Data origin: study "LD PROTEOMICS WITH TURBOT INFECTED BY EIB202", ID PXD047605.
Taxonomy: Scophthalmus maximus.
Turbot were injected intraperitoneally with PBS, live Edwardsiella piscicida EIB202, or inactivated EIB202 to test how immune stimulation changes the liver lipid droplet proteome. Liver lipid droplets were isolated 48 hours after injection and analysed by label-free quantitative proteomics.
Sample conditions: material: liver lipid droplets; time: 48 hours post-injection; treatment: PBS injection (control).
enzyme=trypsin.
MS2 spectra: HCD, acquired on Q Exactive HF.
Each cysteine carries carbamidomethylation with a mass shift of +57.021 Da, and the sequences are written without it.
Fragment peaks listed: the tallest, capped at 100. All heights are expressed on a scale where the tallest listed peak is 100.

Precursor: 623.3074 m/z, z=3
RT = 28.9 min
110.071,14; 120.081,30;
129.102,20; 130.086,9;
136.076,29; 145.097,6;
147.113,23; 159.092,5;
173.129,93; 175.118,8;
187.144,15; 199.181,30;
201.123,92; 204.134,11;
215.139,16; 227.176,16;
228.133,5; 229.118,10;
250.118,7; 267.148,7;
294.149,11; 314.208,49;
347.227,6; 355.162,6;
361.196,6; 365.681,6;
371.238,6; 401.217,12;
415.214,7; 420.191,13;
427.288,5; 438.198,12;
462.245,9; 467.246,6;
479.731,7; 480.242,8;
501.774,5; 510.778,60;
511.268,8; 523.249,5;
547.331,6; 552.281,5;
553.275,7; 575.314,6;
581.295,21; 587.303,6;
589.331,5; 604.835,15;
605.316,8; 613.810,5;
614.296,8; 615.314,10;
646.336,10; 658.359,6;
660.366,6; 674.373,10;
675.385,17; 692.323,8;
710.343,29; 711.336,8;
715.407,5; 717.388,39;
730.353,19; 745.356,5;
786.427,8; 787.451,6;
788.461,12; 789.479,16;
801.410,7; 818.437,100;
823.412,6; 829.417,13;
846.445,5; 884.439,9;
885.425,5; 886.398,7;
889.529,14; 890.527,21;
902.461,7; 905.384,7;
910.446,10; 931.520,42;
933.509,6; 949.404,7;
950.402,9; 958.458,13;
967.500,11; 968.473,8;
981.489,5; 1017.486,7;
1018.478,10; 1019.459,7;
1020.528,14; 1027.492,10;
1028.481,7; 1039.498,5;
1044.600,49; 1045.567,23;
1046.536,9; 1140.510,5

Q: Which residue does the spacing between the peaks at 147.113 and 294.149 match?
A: The step is 147.036; methionine (M) with oxidation has residue mass 147.035 and matches it.

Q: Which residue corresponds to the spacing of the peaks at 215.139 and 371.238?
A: For a gap of 156.099, the match is arginine (R), with residue mass 156.101.

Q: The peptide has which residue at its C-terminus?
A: That is lysine (K).

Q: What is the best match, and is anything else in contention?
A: TIRPM(ox)DVESIETSVM(ox)K [99%]

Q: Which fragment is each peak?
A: y1-H2O at 129.102 | y1-NH3 at 130.086 | y1 at 147.113 | a2 at 187.144 | b2 at 215.139 | y2 at 294.149 | b6++ at 365.681 | b3 at 371.238 | b7++ at 415.214 | y4-H2O at 462.245 | b8++ at 479.731 | y4 at 480.242 | b9++ at 523.249 | y5 at 581.295 | y6-CH4SO at 646.336 | y6-H2O at 692.323 | y6 at 710.343 | b6 at 730.353 | y7 at 823.412 | b7 at 829.417 | y8 at 910.446 | b8 at 958.458 | b9-H2O at 1027.492 | b9-NH3 at 1028.481 | y9 at 1039.498
Probably co-isolated: TVLITGANTGIGK, 2+, precursor 622.87. Ions: b2 at 201.123 | y2 at 204.134 | b3 at 314.208 | b4 at 427.288 | y6 at 589.331 | y7 at 660.366 | y8 at 717.388 | y9 at 818.437 | y10 at 931.520 | y11 at 1044.600